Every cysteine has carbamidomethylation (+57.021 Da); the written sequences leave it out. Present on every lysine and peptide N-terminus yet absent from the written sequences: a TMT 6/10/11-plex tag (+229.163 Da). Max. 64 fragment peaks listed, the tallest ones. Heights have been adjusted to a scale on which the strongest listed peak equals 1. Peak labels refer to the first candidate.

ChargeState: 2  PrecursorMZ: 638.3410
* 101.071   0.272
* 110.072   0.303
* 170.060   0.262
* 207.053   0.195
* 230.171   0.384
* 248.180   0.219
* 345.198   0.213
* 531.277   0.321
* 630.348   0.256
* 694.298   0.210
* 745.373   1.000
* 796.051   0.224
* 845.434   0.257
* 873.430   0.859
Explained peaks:
* 101.071 = imm Q
* 230.171 = whole tag
* 345.198 = b1
* 531.277 = b2
* 630.348 = b3
* 745.373 = b4
* 845.434 = a5
* 873.430 = b5
Leading candidate: DWVDQILAS
Match probability: 99%
Other possibilities: none
Mods: only the fixed ones; Formula: C55[13C]4H91N12[15N]O18; Monoisotopic mass: 1274.6710 Da; Share of listed intensity explained: 72%; Observed mass: 1274.667 Da; Order not fixed by the main ion series: I6-S9

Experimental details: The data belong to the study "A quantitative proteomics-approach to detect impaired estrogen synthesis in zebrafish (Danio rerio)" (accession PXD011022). This one is from Danio rerio. The sample: material: liver; time: 21 days exposure. The digestion used trypsin. The instrument in this experiment was Q Exactive.